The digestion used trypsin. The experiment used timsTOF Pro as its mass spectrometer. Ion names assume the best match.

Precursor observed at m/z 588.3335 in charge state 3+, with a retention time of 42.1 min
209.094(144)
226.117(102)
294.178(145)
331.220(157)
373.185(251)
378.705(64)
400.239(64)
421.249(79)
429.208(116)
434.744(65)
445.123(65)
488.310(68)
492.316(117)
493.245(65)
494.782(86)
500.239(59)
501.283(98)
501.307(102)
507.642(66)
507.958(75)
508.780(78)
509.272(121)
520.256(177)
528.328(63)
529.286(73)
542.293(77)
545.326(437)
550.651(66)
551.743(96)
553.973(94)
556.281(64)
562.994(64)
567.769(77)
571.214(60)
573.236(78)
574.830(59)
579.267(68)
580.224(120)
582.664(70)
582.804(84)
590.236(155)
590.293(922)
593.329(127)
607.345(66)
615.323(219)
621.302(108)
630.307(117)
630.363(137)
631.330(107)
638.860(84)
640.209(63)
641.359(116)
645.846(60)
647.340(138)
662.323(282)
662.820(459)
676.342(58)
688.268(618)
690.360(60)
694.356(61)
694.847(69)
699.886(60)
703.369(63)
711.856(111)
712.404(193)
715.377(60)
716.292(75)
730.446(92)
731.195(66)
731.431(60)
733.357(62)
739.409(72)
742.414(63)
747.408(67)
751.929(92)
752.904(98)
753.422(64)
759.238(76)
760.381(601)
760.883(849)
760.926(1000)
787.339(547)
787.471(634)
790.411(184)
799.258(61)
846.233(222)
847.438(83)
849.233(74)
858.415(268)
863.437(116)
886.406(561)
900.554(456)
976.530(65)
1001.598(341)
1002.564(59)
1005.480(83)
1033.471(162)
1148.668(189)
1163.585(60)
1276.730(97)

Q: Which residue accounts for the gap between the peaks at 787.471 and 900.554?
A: The gap equals 113.083 and corresponds to leucine or isoleucine (L/I), which has a residue mass of 113.084.

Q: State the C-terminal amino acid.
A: The residue is lysine (K).

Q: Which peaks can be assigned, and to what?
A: 488.310 is y4 | 545.326 is y5 | 730.446 is y6 | 787.471 is y7 | 900.554 is y8 | 1001.598 is y9 | 501.307 is y9++ | 1148.668 is y10 | 574.830 is y10++ | 1276.730 is y11 | 638.860 is y11++ | 712.404 is y12++ | 760.926 is y13++ | 615.323 is b5 | 863.437 is b7 | 976.530 is b8 | 630.363 is y11-NH3++ | 751.929 is y13-H2O++ | 226.117 is b2-NH3 | 373.185 is b6-NH3++ | 694.356 is b12-NH3++ | 582.664 is precursor-NH3+++ | 429.208 is internal GK[Carbamidomethyl]GE | 501.283 is internal KPFQ | 520.256 is internal PFQF | 621.302 is internal PFQFT

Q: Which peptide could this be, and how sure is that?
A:
  NKPFQFTLGK[Carbamidomethyl]GEVIK (fairly high)

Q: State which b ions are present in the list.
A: b5, b7 and b8.

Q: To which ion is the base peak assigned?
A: The signal at m/z 760.926 corresponds to y13++, namely the last 13 residues (PFQFTLGKGEVIK), charge 2+.

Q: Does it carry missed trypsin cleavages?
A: No missed cleavages.

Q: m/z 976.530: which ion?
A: m/z: 976.530 | Ion: b8 | Description: the first 8 residues (NKPFQFTL), charge 1+